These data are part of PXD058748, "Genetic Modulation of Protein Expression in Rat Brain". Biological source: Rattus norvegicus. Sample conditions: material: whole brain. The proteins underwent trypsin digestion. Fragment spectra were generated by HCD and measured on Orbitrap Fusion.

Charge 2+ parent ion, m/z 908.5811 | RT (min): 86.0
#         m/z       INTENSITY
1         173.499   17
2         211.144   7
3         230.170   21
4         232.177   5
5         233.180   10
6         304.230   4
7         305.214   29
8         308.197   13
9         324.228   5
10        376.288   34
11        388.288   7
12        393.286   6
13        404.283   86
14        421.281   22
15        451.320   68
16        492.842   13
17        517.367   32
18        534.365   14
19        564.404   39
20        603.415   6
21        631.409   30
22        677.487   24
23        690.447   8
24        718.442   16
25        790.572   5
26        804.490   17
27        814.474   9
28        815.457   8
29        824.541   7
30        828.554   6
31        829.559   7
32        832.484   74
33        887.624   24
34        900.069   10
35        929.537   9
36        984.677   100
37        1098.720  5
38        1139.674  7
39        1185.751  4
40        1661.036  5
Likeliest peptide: (tmtpro)-VLNSNPPLIIK(tmtpro), very strong
Molecular formula: C72[13C]14H148N16[15N]4O21
Theoretical neutral mass: 1815.1479 Da
Protein match: Nucleoporin NDC1 (Ndc1, Q6AXN4)
Protein positions: 319-329
Species: Rattus norvegicus
Observed mass: 1815.148 Da
Residues whose order the peaks leave open: none
Identified fragments: y1 at 451.320, y2 at 564.404, y3 at 677.487, y4 at 790.572, y5 at 887.624, y6 at 984.677, y6++ at 492.842, y7 at 1098.720, y8 at 1185.751, b1 at 404.283, b2 at 517.367, b3 at 631.409, b4 at 718.442, b5 at 832.484, b6 at 929.537, b8 at 1139.674, b5-H2O at 814.474, b5-NH3 at 815.457, a1 at 376.288, a3 at 603.415, a4 at 690.447, a5 at 804.490, p-NH3++ at 900.069, PL internal at 211.144, PPL internal at 308.197, PLI internal at 324.228, PPLI internal at 421.281, PPLII internal at 534.365, intact tag at 305.214